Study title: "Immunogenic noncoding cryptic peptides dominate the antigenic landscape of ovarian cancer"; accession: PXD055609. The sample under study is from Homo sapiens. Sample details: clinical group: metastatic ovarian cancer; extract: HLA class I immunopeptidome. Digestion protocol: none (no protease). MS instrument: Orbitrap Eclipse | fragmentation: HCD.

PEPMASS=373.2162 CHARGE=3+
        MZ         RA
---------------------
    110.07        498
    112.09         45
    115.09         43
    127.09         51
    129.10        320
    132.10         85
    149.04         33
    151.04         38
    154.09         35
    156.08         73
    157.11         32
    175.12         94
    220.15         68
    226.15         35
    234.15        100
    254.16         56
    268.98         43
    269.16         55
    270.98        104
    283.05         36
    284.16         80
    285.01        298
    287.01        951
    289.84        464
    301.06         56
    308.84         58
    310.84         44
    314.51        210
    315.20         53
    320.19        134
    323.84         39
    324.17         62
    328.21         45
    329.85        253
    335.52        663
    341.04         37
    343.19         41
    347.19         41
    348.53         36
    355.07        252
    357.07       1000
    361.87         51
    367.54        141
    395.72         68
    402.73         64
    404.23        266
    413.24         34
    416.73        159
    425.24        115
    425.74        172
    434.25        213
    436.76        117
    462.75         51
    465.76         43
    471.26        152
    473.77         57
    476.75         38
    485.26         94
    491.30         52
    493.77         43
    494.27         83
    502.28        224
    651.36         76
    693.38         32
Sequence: GPRRPERHL
Conf.: almost certain, 99%
Other contenders: none
Formula: C47H80N20O12
Monoisotopic mass: 1116.6265 Da
Precursor mass error: +0.3 ppm
Explained intensity: 21%
Bonds covered: 5 of 8
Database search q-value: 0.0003
Organism: Homo sapiens
Precursor neutral mass: 1116.627 Da
Order not fixed by the main ion series: G1-R3, P5-E6
Assigned peaks: 110.07 -> H immonium | 112.09 -> R-NH3 immonium | 127.09 -> a2 | 132.10 -> y1 | 234.15 -> b4²⁺ | 269.16 -> y2 | 347.19 -> b6²⁺ | 367.54 -> precursor-NH3³⁺ | 395.72 -> y6-NH3²⁺ | 404.23 -> y6²⁺ | 416.73 -> b7-NH3²⁺ | 425.24 -> b7²⁺ | 473.77 -> y7-NH3²⁺ | 485.26 -> b8-NH3²⁺ | 651.36 -> y5 | 693.38 -> b6